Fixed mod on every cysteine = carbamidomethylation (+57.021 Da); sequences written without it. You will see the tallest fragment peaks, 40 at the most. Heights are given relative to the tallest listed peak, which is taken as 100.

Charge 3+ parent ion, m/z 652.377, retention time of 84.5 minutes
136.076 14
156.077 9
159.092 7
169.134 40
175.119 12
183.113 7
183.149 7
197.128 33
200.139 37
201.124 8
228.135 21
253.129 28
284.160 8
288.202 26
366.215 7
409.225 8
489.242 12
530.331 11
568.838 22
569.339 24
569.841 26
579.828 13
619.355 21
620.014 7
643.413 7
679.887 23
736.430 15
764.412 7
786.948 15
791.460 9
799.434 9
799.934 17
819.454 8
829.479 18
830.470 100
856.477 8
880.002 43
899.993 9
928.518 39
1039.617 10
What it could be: none found

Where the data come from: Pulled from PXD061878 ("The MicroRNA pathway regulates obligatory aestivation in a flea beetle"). The sample analysed here came from Psylliodes chrysocephalus. The digestion used trypsin. MS instrument: Q Exactive | fragmentation: HCD.